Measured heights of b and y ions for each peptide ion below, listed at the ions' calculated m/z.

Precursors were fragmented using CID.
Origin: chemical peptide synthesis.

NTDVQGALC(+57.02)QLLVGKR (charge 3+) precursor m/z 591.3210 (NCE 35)
175.119 = 1 [y1]
216.098 = 6 [b2]
230.156 = 1 [y4++]
286.698 = 1 [y5++]
303.214 = 1 [y2]
331.125 = 3 [b3]
343.240 = 1 [y6++]
360.235 = 1 [y3]
407.269 = 1 [y7++]
430.193 = 5 [b4]
459.304 = 1 [y4]
487.284 = 2 [y8++]
543.826 = 4 [y9++]
558.252 = 3 [b5]
572.388 = 2 [y5]
607.856 = 35 [y11++]
615.273 = 1 [b6]
671.885 = 48 [y12++]
685.472 = 1 [y6]
686.310 = 1 [b7]
721.419 = 28 [y13++]
778.932 = 100 [y14++]
799.394 = 1 [b8]
799.422 = 1 [b15++]
813.531 = 1 [y7]
829.456 = 4 [y15++]
959.425 = 1 [b9]
973.561 = 1 [y8]
1086.645 = 1 [y9]
1412.720 = 1 [b13]

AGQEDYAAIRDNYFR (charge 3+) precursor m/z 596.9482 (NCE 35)
175.119 = 2 [y1]
243.129 = 1 [y3++]
257.124 = 6 [b3]
300.150 = 2 [y4++]
322.187 = 2 [y2]
386.167 = 8 [b4]
435.714 = 16 [y6++]
485.251 = 2 [y3]
492.257 = 20 [y7++]
501.194 = 6 [b5]
527.775 = 33 [y8++]
538.262 = 4 [b10++]
563.294 = 46 [y9++]
599.294 = 1 [y4]
644.825 = 46 [y10++]
652.797 = 2 [b12++]
664.257 = 4 [b6]
702.339 = 95 [y11++]
714.321 = 4 [y5]
734.329 = 2 [b13++]
735.294 = 4 [b7]
766.860 = 100 [y12++]
806.332 = 6 [b8]
807.863 = 3 [b14++]
830.889 = 22 [y13++]
859.400 = 19 [y14++]
870.422 = 1 [y6]
919.416 = 4 [b9]
983.506 = 1 [y7]
1054.543 = 1 [y8]
1075.517 = 1 [b10]
1190.544 = 1 [b11]
1403.670 = 1 [y11]

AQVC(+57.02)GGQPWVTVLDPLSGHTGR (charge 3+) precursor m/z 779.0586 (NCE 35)
232.140 = 1 [y2]
264.138 = 1 [y5++]
299.171 = 7 [b3]
333.188 = 1 [y3]
364.196 = 1 [y7++]
412.722 = 7 [y8++]
459.202 = 5 [b4]
470.236 = 4 [y9++]
470.247 = 4 [y4]
516.224 = 3 [b5]
527.268 = 6 [y5]
573.245 = 3 [b6]
576.312 = 5 [y11++]
614.300 = 8 [y6]
676.370 = 4 [y13++]
701.304 = 11 [b7]
727.385 = 3 [y7]
769.410 = 3 [y14++]
817.936 = 45 [y15++]
824.437 = 15 [y8]
881.965 = 9 [y16++]
910.476 = 11 [y17++]
938.987 = 60 [y18++]
939.464 = 60 [y9]
984.436 = 3 [b9]
1001.994 = 4 [b19++]
1019.002 = 100 [y19++]
1052.518 = 6 [b20++]
1052.548 = 6 [y10]
1068.536 = 88 [y20++]
1083.504 = 3 [b10]
1132.566 = 1 [y21++]
1151.617 = 2 [y11]
1184.552 = 3 [b11]
1252.664 = 1 [y12]
1283.620 = 2 [b12]
1351.733 = 1 [y13]
1511.731 = 3 [b14]
1634.865 = 1 [y15]

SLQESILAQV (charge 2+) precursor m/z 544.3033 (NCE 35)
201.123 = 6 [b2]
246.145 = 19 [y2]
317.182 = 30 [y3]
329.182 = 6 [b3]
430.266 = 100 [y4]
458.225 = 16 [b4]
545.257 = 1 [b5]
630.382 = 14 [y6]
658.341 = 84 [b6]
759.425 = 11 [y7]
771.425 = 58 [b7]
842.462 = 26 [b8]
887.483 = 3 [y8]
970.520 = 24 [b9]

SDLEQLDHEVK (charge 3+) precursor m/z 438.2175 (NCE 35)
147.113 = 1 [y1]
188.116 = 1 [y3++]
203.066 = 16 [b2]
246.181 = 5 [y2]
256.645 = 2 [y4++]
314.158 = 2 [y5++]
316.150 = 3 [b3]
370.701 = 6 [y6++]
375.224 = 1 [y3]
434.730 = 1 [y7++]
445.193 = 1 [b4]
469.714 = 1 [b8++]
499.251 = 27 [y8++]
512.283 = 1 [y4]
534.236 = 4 [b9++]
555.793 = 100 [y9++]
573.251 = 1 [b5]
583.770 = 1 [b10++]
613.307 = 8 [y10++]
627.310 = 1 [y5]
686.336 = 1 [b6]
740.394 = 1 [y6]
801.362 = 1 [b7]
868.452 = 1 [y7]
938.421 = 1 [b8]
1067.464 = 1 [b9]

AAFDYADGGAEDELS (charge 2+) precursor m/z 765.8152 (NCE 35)
219.134 = 4 [y2]
290.150 = 27 [b3]
348.177 = 3 [y3]
405.177 = 17 [b4]
463.203 = 14 [y4]
568.240 = 20 [b5]
592.246 = 28 [y5]
639.277 = 42 [b6]
663.283 = 27 [y6]
720.305 = 20 [y7]
754.304 = 12 [b7]
777.326 = 5 [y8]
811.326 = 7 [b8]
868.347 = 11 [b9]
892.353 = 36 [y9]
939.384 = 15 [b10]
963.390 = 21 [y10]
1068.427 = 21 [b11]
1126.453 = 14 [y11]
1183.454 = 5 [b12]
1241.480 = 8 [y12]
1312.496 = 100 [b13]
1388.549 = 1 [y13]
1425.580 = 4 [b14]
1459.586 = 1 [y14]

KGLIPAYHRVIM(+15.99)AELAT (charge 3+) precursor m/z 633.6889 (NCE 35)
186.124 = 1 [b2]
191.103 = 1 [y2]
255.176 = 1 [b5++]
290.694 = 1 [b6++]
299.208 = 1 [b3]
304.187 = 1 [y3]
372.226 = 1 [b7++]
412.292 = 2 [b4]
433.229 = 1 [y4]
440.756 = 1 [b8++]
504.266 = 1 [y5]
509.345 = 1 [b5]
510.281 = 1 [y9++]
568.340 = 1 [b10++]
578.811 = 1 [y10++]
580.382 = 1 [b6]
624.882 = 7 [b11++]
651.302 = 1 [y6]
660.342 = 1 [y11++]
698.400 = 4 [b12++]
733.919 = 6 [b13++]
743.445 = 1 [b7]
744.387 = 1 [y13++]
764.386 = 1 [y7]
798.440 = 57 [b14++]
800.929 = 1 [y14++]
854.982 = 100 [b15++]
857.471 = 1 [y15++]
863.454 = 3 [y8]
880.504 = 1 [b8]
885.982 = 8 [y16++]
890.501 = 72 [b16++]
1019.555 = 1 [y9]
1036.605 = 1 [b9]
1135.673 = 1 [b10]
1156.614 = 1 [y10]
1248.758 = 1 [b11]
1487.767 = 1 [y13]

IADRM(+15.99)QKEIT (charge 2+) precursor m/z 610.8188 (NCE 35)
185.128 = 1 [b2]
233.150 = 2 [y2]
300.155 = 1 [b3]
302.150 = 1 [b5++]
362.192 = 1 [y3]
366.179 = 1 [b6++]
430.226 = 11 [b7++]
456.257 = 2 [b4]
461.245 = 10 [y7++]
490.287 = 3 [y4]
494.748 = 47 [b8++]
518.758 = 3 [y8++]
551.290 = 100 [b9++]
554.277 = 3 [y9++]
603.292 = 2 [b5]
618.346 = 1 [y5]
731.350 = 9 [b6]
765.381 = 1 [y6]
859.445 = 11 [b7]
921.482 = 1 [y7]
988.488 = 5 [b8]
1036.509 = 1 [y8]
1101.572 = 1 [b9]

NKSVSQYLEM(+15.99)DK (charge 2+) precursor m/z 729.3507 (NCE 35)
243.145 = 13 [b2]
262.140 = 3 [y2]
322.672 = 1 [b6++]
330.177 = 9 [b3]
404.203 = 1 [b7++]
409.175 = 15 [y3]
429.246 = 16 [b4]
515.232 = 1 [y8++]
516.278 = 4 [b5]
525.267 = 1 [b9++]
538.218 = 18 [y4]
598.784 = 1 [b10++]
608.282 = 1 [y10++]
644.336 = 8 [b6]
651.302 = 19 [y5]
656.298 = 2 [b11++]
672.329 = 21 [y11++]
807.400 = 11 [b7]
814.365 = 27 [y6]
920.484 = 15 [b8]
942.424 = 11 [y7]
1029.456 = 79 [y8]
1049.526 = 15 [b9]
1128.524 = 44 [y9]
1196.562 = 6 [b10]
1215.556 = 100 [y10]
1311.589 = 14 [b11]
1343.651 = 1 [y11]

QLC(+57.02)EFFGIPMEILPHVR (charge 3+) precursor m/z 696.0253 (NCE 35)
242.150 = 5 [b2]
254.653 = 6 [y4++]
274.187 = 2 [y2]
311.195 = 1 [y5++]
367.737 = 2 [y6++]
402.181 = 2 [b3]
411.246 = 6 [y3]
432.259 = 5 [y7++]
497.779 = 1 [y8++]
508.299 = 61 [y4]
531.223 = 3 [b4]
546.305 = 100 [y9++]
602.847 = 14 [y10++]
621.383 = 22 [y5]
631.358 = 57 [y11++]
678.292 = 54 [b5]
704.892 = 13 [y12++]
734.467 = 12 [y6]
778.426 = 30 [y13++]
825.360 = 7 [b6]
842.948 = 25 [y14++]
863.510 = 12 [y7]
882.381 = 11 [b7]
922.963 = 30 [y15++]
956.478 = 4 [b16++]
979.505 = 9 [y16++]
994.550 = 7 [y8]
995.466 = 22 [b8]
1091.603 = 24 [y9]
1092.518 = 17 [b9]
1223.559 = 3 [b10]
1261.708 = 1 [y11]
1352.601 = 2 [b11]
1465.685 = 1 [b12]
1578.770 = 1 [b13]